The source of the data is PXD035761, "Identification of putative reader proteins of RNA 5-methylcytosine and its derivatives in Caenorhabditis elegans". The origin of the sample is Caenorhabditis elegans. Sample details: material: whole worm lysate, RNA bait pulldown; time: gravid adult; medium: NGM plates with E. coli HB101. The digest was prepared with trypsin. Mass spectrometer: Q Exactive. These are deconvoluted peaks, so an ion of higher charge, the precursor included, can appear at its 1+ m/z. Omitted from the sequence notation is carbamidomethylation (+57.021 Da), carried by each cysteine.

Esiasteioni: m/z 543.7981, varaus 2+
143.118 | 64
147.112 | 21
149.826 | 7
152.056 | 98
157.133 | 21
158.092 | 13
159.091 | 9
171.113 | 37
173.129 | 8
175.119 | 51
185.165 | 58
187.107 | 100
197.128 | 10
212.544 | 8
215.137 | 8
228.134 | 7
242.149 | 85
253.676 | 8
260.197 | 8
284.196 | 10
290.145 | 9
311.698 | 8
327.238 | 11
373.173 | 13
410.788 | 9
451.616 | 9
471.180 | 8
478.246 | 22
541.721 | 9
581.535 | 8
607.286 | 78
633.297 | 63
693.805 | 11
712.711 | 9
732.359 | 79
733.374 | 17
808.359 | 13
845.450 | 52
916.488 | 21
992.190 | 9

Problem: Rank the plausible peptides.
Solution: GLALVQQSDR [high, 99%]

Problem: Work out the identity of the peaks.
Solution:
242.15,b3
732.36,y6
143.12,a2
633.30,y5
845.45,y7
175.12,y1
171.11,b2
916.49,y8
158.09,y1-NH3
284.20,int ALV
290.15,y2
228.13,int VQ

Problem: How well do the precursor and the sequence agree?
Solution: Against the calculated m/z of 543.7987, the error is -1.2 ppm.